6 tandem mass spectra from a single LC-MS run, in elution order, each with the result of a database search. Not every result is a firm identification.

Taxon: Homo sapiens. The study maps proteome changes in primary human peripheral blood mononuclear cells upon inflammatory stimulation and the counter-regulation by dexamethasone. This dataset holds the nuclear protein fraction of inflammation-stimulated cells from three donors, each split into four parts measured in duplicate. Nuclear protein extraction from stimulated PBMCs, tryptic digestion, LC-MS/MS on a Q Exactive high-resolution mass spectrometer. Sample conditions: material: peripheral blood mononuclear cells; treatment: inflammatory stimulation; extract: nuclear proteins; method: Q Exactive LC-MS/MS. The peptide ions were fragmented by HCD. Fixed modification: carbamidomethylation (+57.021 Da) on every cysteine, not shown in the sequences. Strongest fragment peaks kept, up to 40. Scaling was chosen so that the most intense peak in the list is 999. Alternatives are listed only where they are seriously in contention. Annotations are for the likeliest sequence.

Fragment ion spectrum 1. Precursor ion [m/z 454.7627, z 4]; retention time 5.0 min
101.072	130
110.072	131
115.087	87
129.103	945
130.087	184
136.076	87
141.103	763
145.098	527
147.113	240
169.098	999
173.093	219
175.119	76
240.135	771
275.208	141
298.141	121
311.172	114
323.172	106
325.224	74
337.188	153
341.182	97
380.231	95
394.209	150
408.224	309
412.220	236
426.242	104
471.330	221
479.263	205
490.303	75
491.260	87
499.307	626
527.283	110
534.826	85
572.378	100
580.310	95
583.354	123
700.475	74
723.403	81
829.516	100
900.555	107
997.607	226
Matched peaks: 147.113: y(1); 275.208: y(2); 471.330: y(4); 572.378: y(5); 700.475: y(6); 829.516: y(7); 900.555: y(8); 997.607: y(9); 499.307: y(9)²⁺; 534.826: y(10)²⁺; 583.354: y(11)²⁺; 173.093: b(2); 341.182: b(4); 412.220: b(5); 580.310: b(7); 129.103: y(1)-H2O; 130.087: y(1)-NH3; 490.303: y(9)-H2O²⁺; 323.172: b(4)-H2O; 394.209: b(5)-H2O; 491.260: b(6)-H2O; 145.098: a(2); 141.103: int. AP-CO; 169.098: int. AP; 240.135: int. APA; 298.141: int. PAE; 311.172: int. APAA; 325.224: int. PVK; 337.188: int. PAAP; 408.224: int. PAAPA; 479.263: int. PAAPAA; 527.283: int. PAEKT
Top hit: TAPAAPAAPAPAEKTPVKK
Conf.: 99%
Formula: C82H138N22O24; Bond coverage: 14 of 18; Protein's organism: Homo sapiens

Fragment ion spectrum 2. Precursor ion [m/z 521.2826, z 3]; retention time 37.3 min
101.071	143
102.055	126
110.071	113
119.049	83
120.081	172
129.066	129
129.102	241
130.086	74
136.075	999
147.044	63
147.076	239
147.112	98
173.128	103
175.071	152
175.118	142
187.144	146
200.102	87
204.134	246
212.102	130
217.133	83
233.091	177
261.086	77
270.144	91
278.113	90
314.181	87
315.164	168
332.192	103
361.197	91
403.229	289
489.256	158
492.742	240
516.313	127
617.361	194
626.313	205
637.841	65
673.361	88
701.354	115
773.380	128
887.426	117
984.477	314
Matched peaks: 147.112: y(1); 204.134: y(2); 332.192: y(3); 403.229: y(4); 516.313: y(5); 617.361: y(6); 637.841: y(11)²⁺; 175.071: b(2); 701.354: b(6); 129.102: y(1)-H2O; 130.086: y(1)-NH3; 314.181: y(3)-H2O; 315.164: y(3)-NH3; 270.144: b(3)-H2O; 147.076: a(2); 673.361: a(6); 101.071: Q immonium; 102.055: E immonium; 120.081: F immonium
Top hit: SSLQREPFTIAQGK
Conf.: 99%
Formula: C68H112N20O22; Bond coverage: 9 of 13; Protein's organism: Homo sapiens

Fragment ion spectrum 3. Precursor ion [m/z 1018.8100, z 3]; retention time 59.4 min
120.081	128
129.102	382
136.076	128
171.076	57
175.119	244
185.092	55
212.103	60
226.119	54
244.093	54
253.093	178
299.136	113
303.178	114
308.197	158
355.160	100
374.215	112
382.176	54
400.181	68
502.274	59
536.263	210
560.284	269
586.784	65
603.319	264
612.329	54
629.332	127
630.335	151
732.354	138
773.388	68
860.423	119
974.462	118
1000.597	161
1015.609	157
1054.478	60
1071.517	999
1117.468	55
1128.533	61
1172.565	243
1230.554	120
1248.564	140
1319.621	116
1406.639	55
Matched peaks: 175.119: y(1); 303.178: y(2); 374.215: y(3); 502.274: y(4); 603.319: y(5); 732.354: y(6); 860.423: y(7); 974.462: y(8); 1071.517: y(9); 536.263: y(9)²⁺; 1172.565: y(10); 586.784: y(10)²⁺; 1319.621: y(11); 253.093: b(2); 560.284: b(5); 1054.478: y(9)-NH3; 185.092: int. PS; 212.103: int. PN; 226.119: int. PQ; 299.136: int. PSN; 308.197: int. PPL; 400.181: int. TPSN; 120.081: F immonium
Top hit: DHPPLPQTSSSTPSNTSFTPNQETQAQR picked at isotope +1
Conf.: 60%
Other candidates: DHPPLPQTSSSTPSN(+0.98)TSFTPNQETQAQR - 25%
Protein's organism: Homo sapiens

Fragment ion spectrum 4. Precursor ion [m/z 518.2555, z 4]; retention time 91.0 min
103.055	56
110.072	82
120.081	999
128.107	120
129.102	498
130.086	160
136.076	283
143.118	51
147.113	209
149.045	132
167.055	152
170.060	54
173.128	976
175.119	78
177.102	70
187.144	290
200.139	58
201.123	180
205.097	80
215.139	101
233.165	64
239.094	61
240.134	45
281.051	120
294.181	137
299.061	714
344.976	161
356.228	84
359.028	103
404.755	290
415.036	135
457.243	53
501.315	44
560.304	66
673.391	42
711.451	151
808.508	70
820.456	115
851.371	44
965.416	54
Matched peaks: 147.113: y(1); 294.181: y(2); 457.243: y(3); 851.371: y(6); 965.416: y(7); 201.123: b(2); 129.102: y(1)-H2O; 130.086: y(1)-NH3; 173.128: a(2); 177.102: int. FG-CO; 205.097: int. FG; 120.081: F immonium; 136.076: Y immonium
Top hit: SIFGTEKDKVNCSFYFK
Conf.: 90%
Formula: C95H140N22O28S; Bond coverage: 6 of 16

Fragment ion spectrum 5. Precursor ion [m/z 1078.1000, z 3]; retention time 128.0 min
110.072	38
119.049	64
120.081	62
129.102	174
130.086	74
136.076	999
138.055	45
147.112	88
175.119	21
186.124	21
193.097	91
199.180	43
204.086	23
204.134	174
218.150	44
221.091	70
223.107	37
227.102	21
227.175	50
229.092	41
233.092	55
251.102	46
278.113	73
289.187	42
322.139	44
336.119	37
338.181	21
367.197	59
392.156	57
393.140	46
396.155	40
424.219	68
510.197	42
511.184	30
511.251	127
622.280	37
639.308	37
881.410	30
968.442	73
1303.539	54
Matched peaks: 147.112: y(1); 204.134: y(2); 367.197: y(3); 424.219: y(4); 511.251: y(5); 639.308: y(6); 881.410: y(8); 968.442: y(9); 278.113: b(3); 392.156: b(5); 129.102: y(1)-H2O; 130.086: y(1)-NH3; 186.124: y(2)-H2O; 622.280: y(6)-NH3; 193.097: int. GY-CO; 221.091: int. GY; 223.107: int. YS-CO; 229.092: int. NN; 233.092: int. YS-H2O; 251.102: int. YS; 322.139: int. YTG; 336.119: int. GYD; 393.140: int. GGYD; 136.076: Y immonium
Top hit: GGYGGYDYTGYNNYYGYGDYSNQQSGYGK picked at isotope +1
Conf.: 65%
Other candidates: GGYGGYDYTGYNN(+0.98)YYGYGDYSNQQSGYGK - 10%; GGYGGYDYTGYN(+0.98)NYYGYGDYSNQQSGYGK - 10%
Protein's organism: Homo sapiens

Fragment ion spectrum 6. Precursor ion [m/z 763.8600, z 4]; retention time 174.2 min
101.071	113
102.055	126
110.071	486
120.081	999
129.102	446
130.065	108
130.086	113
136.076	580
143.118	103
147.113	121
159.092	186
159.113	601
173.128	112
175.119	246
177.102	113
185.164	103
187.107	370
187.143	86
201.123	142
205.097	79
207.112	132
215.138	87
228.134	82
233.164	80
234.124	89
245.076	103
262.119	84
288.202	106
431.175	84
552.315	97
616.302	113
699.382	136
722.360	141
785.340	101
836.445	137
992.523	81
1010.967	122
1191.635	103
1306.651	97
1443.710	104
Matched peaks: 175.119: y(1); 552.315: y(4); 699.382: y(5); 836.445: y(6); 992.523: y(8); 1191.635: y(11); 1306.651: y(12); 1443.710: y(13); 722.360: y(13)²⁺; 187.107: b(2); 431.175: b(4); 785.340: b(22)³⁺; 159.113: a(2); 173.128: int. LS-CO; 187.143: int. TI-CO; 201.123: int. LS; 215.138: int. TI; 228.134: int. VQ; 245.076: int. ED; 101.071: Q immonium; 102.055: E immonium; 110.071: H immonium; 120.081: F immonium; 136.076: Y immonium
Top hit: SVEDVQN(+0.98)FLSDCTIHDGAAGVHFIYTR
Conf.: 45%
Other candidates: SVEDVQ(+0.98)NFLSDCTIHDGAAGVHFIYTR - 25%; SVEDVQNFLSDCTIHDGAAGVHFIYTR picked at isotope +1 - 15%
Protein's organism: Homo sapiens